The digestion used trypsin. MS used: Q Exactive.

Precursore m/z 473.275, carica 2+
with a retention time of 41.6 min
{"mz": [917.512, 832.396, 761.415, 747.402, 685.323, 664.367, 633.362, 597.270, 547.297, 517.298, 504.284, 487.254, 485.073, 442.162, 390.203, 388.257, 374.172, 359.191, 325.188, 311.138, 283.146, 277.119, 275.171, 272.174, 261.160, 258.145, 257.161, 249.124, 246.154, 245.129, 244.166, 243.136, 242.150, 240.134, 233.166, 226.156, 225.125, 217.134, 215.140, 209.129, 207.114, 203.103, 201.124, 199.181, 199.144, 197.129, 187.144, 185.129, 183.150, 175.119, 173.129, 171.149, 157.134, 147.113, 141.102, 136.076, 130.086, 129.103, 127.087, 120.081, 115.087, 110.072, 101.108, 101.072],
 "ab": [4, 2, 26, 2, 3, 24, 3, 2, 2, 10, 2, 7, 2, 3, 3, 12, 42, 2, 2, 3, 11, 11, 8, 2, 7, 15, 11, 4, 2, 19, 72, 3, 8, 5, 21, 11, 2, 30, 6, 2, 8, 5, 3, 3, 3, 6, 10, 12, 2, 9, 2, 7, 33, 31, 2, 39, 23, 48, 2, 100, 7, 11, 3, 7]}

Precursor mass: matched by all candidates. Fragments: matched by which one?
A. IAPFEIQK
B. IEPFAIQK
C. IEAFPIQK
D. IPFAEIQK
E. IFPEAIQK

The answer is IAPFEIQK, option A. Counting the matched b and y ions gives 7 for A, 5 for B, 4 for C, 4 for D and 5 for E.

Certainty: 99%
What each peak is:
101.072  Imm-Q
101.108  Imm-K
120.081  Imm-F
129.103  y1-H2O
130.086  y1-NH3
147.113  y1
157.134  a2
185.129  b2
257.161  y2-H2O
258.145  y2-NH3
275.171  y2
374.172  int(PFE)
388.257  y3
390.203  int(FEI)
487.254  int(PFEI)
517.298  y4
664.367  y5
761.415  y6